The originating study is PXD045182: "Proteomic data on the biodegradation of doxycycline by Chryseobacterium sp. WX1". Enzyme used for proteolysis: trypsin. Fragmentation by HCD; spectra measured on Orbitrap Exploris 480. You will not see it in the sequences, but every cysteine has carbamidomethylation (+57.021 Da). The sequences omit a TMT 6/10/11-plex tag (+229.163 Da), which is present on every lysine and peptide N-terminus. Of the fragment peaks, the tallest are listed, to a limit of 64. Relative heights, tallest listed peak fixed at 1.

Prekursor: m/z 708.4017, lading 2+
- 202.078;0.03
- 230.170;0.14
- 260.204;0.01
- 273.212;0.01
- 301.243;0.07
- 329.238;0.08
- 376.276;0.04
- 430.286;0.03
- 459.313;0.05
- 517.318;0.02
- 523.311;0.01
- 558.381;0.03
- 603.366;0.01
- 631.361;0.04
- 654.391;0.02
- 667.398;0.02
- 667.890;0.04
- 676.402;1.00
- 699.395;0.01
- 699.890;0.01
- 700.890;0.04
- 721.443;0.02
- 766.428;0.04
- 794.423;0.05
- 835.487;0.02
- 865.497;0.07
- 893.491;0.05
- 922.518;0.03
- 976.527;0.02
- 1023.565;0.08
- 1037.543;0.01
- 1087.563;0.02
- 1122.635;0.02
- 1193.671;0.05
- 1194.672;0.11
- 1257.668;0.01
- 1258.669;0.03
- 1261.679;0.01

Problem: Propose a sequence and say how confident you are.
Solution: VTSNYVM[Oxidation]K
Confidence in the match: 99%

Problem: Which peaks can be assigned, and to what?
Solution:
y1: 376.276
y2: 523.311
y7: 1087.563
b1: 329.238
b2: 430.286
b3: 517.318
b4: 631.361
b5: 794.423
b6: 893.491
y2-64: 459.313
y3-64: 558.381
y4-64: 721.443
y5-64: 835.487
y6-64: 922.518
y7-64: 1023.565
b7-64: 976.527
a1: 301.243
a4: 603.366
a5: 766.428
a6: 865.497
p-64^2: 676.402
p-18^2: 699.395
p-17^2: 699.890
intact tag: 230.170